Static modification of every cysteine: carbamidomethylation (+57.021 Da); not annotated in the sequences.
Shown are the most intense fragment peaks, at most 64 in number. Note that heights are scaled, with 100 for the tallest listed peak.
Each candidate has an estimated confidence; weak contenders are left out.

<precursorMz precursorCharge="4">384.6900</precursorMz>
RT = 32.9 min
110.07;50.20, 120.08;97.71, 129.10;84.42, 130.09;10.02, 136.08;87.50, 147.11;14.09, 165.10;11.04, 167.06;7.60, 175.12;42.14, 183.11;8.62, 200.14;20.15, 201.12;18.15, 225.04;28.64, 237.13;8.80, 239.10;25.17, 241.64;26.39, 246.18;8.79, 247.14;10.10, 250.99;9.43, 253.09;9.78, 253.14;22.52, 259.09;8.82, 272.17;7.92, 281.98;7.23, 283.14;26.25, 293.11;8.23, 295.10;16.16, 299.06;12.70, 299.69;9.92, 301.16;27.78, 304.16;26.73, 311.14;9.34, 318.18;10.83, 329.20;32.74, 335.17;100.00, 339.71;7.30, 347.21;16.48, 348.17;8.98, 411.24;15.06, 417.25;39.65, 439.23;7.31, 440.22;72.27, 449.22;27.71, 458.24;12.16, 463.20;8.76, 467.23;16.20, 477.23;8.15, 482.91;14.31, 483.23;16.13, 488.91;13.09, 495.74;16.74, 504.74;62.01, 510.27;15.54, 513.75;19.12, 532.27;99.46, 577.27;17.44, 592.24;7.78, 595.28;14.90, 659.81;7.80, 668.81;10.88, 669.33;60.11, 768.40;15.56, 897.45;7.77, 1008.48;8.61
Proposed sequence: AKFYEEVHDLER
Assignment confidence: good, 90%
Molecular formula: C69H102N18O22; Calculated monoisotopic mass: 1534.7416 Da; Matched intensity: 67%; Stretches of unproven order: none
Fragment annotation: y5 2+ (335.17), y4 (532.27), imm F (120.08), imm Y (136.08), y7-H2O 2+ (440.22), y8-H2O 2+ (504.74), y5 (669.33), imm H (110.07), y1 (175.12), y3 (417.25), b3-H2O (329.20), y7 2+ (449.22), y2 (304.16), FY-CO internal (283.14), b2 (200.14), y8 2+ (513.75), b3 (347.21), y6 (768.40), b4 (510.27), y9 2+ (595.28), y11 3+ (488.91), b3-H2O 2+ (165.10), y10 2+ (668.81), HD internal (253.09), FY internal (311.14), EE internal (259.09), VH internal (237.13), b2-NH3 (183.11), y8-H2O (1008.48), YE internal (293.11), y10-H2O 2+ (659.81), y7 (897.45), KFY internal (439.23)

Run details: The sample is from Homo sapiens. These are HCD spectra.